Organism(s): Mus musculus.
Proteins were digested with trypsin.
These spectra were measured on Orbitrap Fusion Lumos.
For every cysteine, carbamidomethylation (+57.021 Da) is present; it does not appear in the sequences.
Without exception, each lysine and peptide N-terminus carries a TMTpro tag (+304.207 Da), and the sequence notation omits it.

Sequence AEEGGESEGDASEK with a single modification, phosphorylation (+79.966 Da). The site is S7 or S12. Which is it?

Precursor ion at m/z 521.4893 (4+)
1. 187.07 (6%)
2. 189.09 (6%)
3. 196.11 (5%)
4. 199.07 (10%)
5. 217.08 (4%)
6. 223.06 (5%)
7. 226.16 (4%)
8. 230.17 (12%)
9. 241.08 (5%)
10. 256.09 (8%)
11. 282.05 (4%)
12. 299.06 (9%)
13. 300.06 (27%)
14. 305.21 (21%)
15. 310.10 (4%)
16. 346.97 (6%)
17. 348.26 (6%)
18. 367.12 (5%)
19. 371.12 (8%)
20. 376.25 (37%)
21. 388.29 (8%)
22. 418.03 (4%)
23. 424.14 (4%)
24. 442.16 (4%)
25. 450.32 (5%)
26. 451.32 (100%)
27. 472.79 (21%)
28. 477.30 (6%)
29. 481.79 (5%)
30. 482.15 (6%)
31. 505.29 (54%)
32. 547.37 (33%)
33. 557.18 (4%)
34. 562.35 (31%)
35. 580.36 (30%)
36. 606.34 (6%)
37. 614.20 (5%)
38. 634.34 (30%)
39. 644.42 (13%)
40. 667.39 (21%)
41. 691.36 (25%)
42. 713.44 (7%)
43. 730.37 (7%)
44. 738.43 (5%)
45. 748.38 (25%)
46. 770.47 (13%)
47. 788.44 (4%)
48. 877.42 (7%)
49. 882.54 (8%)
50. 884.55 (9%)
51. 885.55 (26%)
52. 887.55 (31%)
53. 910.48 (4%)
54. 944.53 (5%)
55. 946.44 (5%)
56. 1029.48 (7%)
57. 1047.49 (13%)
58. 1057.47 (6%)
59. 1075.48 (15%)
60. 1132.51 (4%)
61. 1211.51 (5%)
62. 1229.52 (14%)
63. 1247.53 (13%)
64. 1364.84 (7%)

The observation of y3 at 667.39, y4 at 738.43 and y6 at 910.48 is consistent with S7 and inconsistent with S12. The site of modification is S7; the peptide is AEEGGES[Phospho]EGDASEK.

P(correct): 0.99
Annotated peaks: 187.07 = int. EG, 189.09 = int. SE-CO, 199.07 = int. SE-H2O, 217.08 = int. SE, 226.16 = y1++, 305.21 = intact tag, 348.26 = a1, 376.25 = b1, 451.32 = y1, 477.30 = a2, 505.29 = b2, 562.35 = y2-H2O, 580.36 = y2, 606.34 = a3, 634.34 = b3, 667.39 = y3, 691.36 = b4, 730.37 = b5-H2O, 738.43 = y4, 748.38 = b5, 877.42 = b6, 910.48 = y6, 946.44 = b7-H3PO4, 1075.48 = b8-H3PO4, 1132.51 = b9-H3PO4, 1247.53 = b10-H3PO4